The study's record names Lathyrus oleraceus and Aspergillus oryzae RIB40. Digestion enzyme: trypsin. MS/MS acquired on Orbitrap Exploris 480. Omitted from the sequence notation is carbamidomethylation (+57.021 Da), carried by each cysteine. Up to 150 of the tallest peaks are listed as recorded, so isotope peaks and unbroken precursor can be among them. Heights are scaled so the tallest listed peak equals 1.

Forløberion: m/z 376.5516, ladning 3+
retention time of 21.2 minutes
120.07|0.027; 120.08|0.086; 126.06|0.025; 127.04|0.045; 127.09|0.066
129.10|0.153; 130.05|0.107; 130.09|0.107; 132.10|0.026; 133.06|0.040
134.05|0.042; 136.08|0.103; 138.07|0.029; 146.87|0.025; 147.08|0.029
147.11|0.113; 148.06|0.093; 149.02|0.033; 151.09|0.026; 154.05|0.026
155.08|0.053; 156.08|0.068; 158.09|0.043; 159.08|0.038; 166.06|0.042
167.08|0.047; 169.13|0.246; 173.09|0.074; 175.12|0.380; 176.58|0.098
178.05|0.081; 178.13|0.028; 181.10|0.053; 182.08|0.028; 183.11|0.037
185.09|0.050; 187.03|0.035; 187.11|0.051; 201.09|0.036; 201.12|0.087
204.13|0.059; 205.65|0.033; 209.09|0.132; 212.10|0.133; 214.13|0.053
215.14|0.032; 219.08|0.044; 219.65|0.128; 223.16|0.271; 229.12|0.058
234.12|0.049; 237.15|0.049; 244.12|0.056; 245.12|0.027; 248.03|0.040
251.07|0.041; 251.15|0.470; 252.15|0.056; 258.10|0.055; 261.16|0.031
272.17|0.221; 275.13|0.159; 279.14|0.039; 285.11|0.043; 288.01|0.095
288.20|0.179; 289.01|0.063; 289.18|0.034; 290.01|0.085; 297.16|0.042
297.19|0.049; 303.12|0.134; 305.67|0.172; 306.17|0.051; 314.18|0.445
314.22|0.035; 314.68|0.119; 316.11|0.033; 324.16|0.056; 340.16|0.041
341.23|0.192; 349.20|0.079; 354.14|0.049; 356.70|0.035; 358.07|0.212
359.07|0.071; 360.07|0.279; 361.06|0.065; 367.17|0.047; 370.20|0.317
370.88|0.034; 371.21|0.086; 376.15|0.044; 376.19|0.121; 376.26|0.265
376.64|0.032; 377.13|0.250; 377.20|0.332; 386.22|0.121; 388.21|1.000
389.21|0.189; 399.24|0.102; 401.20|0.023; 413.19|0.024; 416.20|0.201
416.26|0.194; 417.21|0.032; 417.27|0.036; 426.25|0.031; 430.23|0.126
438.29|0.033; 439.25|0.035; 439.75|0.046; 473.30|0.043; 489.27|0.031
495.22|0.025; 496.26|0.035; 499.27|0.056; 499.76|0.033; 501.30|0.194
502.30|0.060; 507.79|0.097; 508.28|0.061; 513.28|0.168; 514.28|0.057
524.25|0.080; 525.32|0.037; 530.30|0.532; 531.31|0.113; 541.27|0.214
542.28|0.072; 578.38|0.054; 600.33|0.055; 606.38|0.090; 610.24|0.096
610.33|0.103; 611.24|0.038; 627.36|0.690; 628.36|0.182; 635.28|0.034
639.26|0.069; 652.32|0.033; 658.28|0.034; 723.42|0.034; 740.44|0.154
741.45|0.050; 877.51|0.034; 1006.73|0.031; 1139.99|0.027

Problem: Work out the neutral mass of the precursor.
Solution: M = (m/z − 1.00728) × 3 = 1126.633 Da.

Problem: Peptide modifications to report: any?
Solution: Modifications to report: none.

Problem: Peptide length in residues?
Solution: Residues: 9.

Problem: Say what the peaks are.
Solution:
  175.12 y1 +R
  288.20 y2 +L
  416.26 y3 +Q
  530.30 y4 +N
  627.36 y5 +P
  314.18 y5^2+
  740.44 y6 +I
  877.51 y7 +H
  439.25 y7^2+
  507.79 y8^2+ +H
  251.15 b2 +LH
  388.21 b3 +H
  501.30 b4 +I
  356.70 b6^2+ +PN
  158.09 y1-17
  399.24 y3-17
  513.28 y4-17
  610.33 y5-17
  305.67 y5-17^2+
  723.42 y6-17
  499.27 y8-17^2+
  370.20 b3-18
  223.16 a2
  473.30 a4
  370.88 precursor-17^3+
  212.10 internal-PN
  275.13 internal-HH
  340.16 internal-PNQ
  252.15 b2 13C
  306.17 y5-17^2+ 13C
  314.68 y5^2+ 13C
  389.21 b3 13C
  417.27 y3 13C
  502.30 b4 13C
  514.28 y4-17 13C
  531.31 y4 13C
  628.36 y5 13C
  741.45 y6 13C

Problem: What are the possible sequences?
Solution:
- LHHIPNQLR | 0.99

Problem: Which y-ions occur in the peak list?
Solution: y1, y2, y3, y4, y5, y6, y7 and y8.

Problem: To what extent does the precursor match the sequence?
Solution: Against the calculated m/z of 376.5526, the error is -2.6 ppm.

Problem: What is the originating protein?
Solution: homogentisate 1,2-dioxygenase (AO090003000210, Q2ULZ3, Aspergillus oryzae), residues 98 to 106.